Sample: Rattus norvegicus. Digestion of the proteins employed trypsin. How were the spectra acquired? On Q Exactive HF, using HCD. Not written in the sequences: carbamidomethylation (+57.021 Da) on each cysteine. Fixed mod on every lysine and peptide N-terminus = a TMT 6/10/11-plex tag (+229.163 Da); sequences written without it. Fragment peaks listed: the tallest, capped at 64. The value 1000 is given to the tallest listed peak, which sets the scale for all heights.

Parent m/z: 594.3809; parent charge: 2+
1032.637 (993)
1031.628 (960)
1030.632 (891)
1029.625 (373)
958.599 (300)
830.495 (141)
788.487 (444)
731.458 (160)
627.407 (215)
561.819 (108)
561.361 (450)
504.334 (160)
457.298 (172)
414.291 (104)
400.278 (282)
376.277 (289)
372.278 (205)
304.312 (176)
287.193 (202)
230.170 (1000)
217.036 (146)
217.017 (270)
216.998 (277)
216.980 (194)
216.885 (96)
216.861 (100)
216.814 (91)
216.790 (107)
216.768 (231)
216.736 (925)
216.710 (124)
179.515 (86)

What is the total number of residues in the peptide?
Length: 7 residues.

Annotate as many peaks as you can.
376.28: y1 +K; 504.33: y2 +Q; 561.36: y3 +G; 788.49: y5 +LN; 287.19: b1 +G; 400.28: b2 +I; 627.41: b4 +LN; 230.17: cleaved tag

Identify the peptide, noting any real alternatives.
1. GILNGQK 95%

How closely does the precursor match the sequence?
The calculated m/z equals 594.3793; accordingly, the error equals +2.8 ppm.

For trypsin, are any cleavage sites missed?
It has none.

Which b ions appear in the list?
b1, b2 and b4.

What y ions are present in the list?
y1, y2, y3 and y5.